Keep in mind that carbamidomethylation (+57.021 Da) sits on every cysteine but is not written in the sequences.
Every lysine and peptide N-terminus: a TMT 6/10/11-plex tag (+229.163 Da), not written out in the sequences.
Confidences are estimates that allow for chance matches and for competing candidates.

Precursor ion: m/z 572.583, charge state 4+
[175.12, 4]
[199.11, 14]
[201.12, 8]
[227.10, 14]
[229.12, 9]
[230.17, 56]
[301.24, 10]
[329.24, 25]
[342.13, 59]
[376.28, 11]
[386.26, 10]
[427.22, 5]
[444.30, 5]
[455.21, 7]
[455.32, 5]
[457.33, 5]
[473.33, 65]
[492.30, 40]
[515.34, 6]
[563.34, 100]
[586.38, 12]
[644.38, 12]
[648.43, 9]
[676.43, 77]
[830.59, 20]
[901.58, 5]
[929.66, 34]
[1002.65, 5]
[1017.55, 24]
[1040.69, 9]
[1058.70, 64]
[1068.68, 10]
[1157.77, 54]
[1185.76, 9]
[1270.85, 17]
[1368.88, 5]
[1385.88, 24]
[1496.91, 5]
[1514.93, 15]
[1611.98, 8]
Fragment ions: y1 at 175.12, tag ion at 230.17, b2 at 444.30, b3 at 515.34, b4 at 644.38, a7 at 1157.77, b7 at 1185.76
Top candidate: TLAEIAKVELDNM(ox)PLR (0.90)
Elemental formula: C95[13C]8H177N23[15N]2O30S
Calculated mass: 2286.3023 Da
Share of listed intensity explained: 17%
Species: Homo sapiens
Neutral mass: 2286.303 Da

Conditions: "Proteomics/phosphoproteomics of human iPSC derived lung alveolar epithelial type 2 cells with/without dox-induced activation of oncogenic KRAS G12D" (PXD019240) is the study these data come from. Organism(s): Homo sapiens. Protease used: trypsin. Spectrometer: Q Exactive HF-X. Note that fragments of known charge are reported as if singly charged.